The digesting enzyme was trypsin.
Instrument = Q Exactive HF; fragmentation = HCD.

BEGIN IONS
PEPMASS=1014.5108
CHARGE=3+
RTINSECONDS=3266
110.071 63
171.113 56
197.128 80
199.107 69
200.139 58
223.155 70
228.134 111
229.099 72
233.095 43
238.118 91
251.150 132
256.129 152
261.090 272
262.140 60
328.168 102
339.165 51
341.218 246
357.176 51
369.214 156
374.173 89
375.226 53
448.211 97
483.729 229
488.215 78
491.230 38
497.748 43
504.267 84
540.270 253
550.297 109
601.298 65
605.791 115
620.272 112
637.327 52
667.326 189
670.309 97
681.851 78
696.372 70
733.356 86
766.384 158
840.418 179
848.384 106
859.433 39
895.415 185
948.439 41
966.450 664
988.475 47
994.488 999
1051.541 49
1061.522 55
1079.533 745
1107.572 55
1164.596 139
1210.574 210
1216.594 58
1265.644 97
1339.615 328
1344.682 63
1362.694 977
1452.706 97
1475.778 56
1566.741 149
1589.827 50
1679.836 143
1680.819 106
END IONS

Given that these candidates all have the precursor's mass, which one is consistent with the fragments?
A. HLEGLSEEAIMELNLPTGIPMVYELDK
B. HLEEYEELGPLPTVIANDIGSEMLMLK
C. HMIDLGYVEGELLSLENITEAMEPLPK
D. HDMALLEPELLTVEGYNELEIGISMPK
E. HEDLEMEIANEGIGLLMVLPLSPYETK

(A)
Matches among the b and y ions: 30 for A, 2 for B, 4 for C, 1 for D and 4 for E.

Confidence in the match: firm
Matched peaks: H immonium = 110.071; int GL = 171.113; int PT = 199.107; int LN-CO = 200.139; a2 = 223.155; int LN = 228.134; int PM = 229.099; int ME-CO = 233.095; int PTG-H2O = 238.118; b2 = 251.150; int PTG = 256.129; int ME = 261.090; y2 = 262.140; int PMV = 328.168; int ELN-H2O = 339.165; int LNL = 341.218; int ELN = 357.176; int LPTG = 369.214; int IME = 374.173; y3 = 375.226; b8²⁺ = 448.211; b9²⁺ = 483.729; int MELN = 488.215; int PMVY = 491.230; y8²⁺ = 497.748; y4 = 504.267; b10²⁺ = 540.270; b5 = 550.297; b11²⁺ = 605.791; int PMVYE = 620.272; b6 = 637.327; y5 = 667.326; b12²⁺ = 670.309; y12²⁺ = 681.851; int PMVYEL = 733.356; b15²⁺ = 840.418; b8 = 895.415; b9-H2O = 948.439; b9 = 966.450; y8 = 994.488; a10 = 1051.541; b10-H2O = 1061.522; b10 = 1079.533; y9 = 1107.572; y10 = 1164.596; b11 = 1210.574; y11 = 1265.644; b12 = 1339.615; y12-H2O = 1344.682; y12 = 1362.694; b13 = 1452.706; y13 = 1475.778; b14 = 1566.741; y14 = 1589.827; b15 = 1679.836